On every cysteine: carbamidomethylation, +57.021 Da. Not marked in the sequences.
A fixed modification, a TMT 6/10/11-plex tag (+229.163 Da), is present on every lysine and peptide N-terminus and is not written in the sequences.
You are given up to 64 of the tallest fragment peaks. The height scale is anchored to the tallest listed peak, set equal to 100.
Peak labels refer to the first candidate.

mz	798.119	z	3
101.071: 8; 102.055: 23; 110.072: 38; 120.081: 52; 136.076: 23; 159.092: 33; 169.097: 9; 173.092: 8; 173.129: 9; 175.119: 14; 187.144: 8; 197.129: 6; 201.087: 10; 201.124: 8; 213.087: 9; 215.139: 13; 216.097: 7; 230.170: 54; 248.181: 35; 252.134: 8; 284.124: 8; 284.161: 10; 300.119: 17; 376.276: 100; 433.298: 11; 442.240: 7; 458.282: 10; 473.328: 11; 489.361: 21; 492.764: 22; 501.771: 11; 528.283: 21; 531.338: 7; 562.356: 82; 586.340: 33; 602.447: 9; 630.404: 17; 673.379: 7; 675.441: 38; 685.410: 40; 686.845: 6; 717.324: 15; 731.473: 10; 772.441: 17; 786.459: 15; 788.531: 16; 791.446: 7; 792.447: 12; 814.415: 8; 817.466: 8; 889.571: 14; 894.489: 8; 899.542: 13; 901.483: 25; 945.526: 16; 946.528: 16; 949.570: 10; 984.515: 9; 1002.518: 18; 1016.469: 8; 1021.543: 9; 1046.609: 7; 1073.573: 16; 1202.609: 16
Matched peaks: y(1) (376.276) | y(2) (562.356) | tag ion (230.170) | b(4) (685.410) | y(3) (675.441) | b(3) (586.340) | imm. W (159.092) | b(6) (901.483) | imm. E (102.055) | b(5) (772.441) | b(8) (1073.573) | y(4) (788.531) | b(9) (1202.609) | y(5) (889.571) | int(LT) (215.139) | p-NH3³⁺ (792.447) | int(AE) (201.087) | b(2) (458.282) | int(SL-CO) (173.129) | b(7)-H2O (984.515) | int(TA) (173.092) | int(LT-CO) (187.144) | int(SL) (201.124) | imm. Q (101.071) | int(LT-H2O) (197.129)
Likeliest peptide: DLQVSETAETSLTLLWK, probability 99%
Mods: only the fixed ones | Formula: C102[13C]8H180N22[15N]2O34 | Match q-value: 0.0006 | Protein's organism: Homo sapiens | Precursor neutral mass: 2391.335 Da

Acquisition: The sample originates from Homo sapiens. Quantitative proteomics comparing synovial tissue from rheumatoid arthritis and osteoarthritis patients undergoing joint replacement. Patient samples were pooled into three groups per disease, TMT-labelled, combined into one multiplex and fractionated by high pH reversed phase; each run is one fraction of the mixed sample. Sample conditions: run type: fraction series; material: synovial tissue; mixed groups: rheumatoid arthritis pools and osteoarthritis pools; extract: high pH reversed-phase peptide fraction. Proteolysis was carried out with trypsin. Instrument: Q Exactive, HCD.